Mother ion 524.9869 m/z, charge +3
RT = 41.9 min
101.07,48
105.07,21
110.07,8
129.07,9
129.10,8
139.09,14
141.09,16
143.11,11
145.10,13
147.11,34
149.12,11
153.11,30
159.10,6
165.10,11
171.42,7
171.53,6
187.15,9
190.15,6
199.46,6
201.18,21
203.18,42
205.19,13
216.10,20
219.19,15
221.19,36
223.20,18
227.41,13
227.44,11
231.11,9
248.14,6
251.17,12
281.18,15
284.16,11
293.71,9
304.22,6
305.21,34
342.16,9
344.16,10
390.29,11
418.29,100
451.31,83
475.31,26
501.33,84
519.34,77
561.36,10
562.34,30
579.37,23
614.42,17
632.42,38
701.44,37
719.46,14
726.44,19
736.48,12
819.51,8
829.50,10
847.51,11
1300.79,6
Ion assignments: 451.31 y1 +K[+304.2054] | 579.37 y2 +Q | 726.44 y3 +F | 418.29 b1 +[+304.2054]-L | 519.34 b2 +T | 632.42 b3 +L | 719.46 b4 +S | 847.51 b5 +Q | 561.36 y2-H2O | 562.34 y2-NH3 | 501.33 b2-H2O | 614.42 b3-H2O | 701.44 b4-H2O | 829.50 b5-H2O | 390.29 a1 | 101.07 Q immonium | 305.21 tag ion
Top candidate: [+304.2054]-LTLSQFQK[+304.2054], 99%
PTMs: an iTRAQ 8-plex tag on the N-terminus and an iTRAQ 8-plex tag on K8; Formula: C58[13C]14H121N17[15N]2O19; Mass error: -6.8 ppm; Bonds covered: 7 of 7; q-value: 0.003; Neutral mass: 1571.939 Da; Residues the ladder does not order: none

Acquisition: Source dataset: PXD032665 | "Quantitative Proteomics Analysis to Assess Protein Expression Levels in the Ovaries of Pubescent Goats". The sample was sourced from Capra hircus. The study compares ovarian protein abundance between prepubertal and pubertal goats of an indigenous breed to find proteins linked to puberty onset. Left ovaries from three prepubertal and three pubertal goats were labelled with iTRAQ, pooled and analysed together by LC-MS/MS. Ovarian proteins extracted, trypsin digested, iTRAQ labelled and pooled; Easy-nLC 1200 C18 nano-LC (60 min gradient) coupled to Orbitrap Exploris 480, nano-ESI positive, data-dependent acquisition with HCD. The protease here was trypsin.